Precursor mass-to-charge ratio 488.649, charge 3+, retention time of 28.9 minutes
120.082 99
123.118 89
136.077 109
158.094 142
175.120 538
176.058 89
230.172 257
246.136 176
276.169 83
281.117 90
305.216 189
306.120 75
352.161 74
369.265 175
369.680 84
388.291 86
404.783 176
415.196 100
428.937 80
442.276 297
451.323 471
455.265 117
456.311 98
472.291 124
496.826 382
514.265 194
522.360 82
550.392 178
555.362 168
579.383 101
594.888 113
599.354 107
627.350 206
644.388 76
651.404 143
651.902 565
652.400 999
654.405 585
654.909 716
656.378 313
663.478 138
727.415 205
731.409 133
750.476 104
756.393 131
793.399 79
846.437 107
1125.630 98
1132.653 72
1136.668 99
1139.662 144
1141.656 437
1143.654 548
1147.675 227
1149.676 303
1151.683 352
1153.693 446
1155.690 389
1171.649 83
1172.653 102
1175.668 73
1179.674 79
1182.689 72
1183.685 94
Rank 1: (+304.21)-K(+304.21)APSPVTR
Match probability: 98%
Chemical formula: C53[13C]14H116N14[15N]4O17
Monoisotopic mass: 1462.9117 Da
Share of listed intensity explained: 19%
Backbone bonds with an ion: 5 of 7
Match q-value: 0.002
Protein match: ubiquitinyl hydrolase 1 (Usp31, E9Q6Y8)
Location: 1124-1131
What each peak is: 158.094 y1-NH3; 175.120 y1; 276.169 y2; 305.216 whole tag; 369.265 b1++; 404.783 b2++; 455.265 y4-NH3; 472.291 y4; 496.826 b4++; 594.888 b6++; 656.378 y6; 727.415 y7

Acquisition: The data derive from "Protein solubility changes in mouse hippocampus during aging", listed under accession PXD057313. organism=Mus musculus. Recorded for this sample: run type: fraction series; material: hippocampus; fraction: 8. The digest was prepared with trypsin. Fragmentation: HCD; instrument: Orbitrap Exploris 480.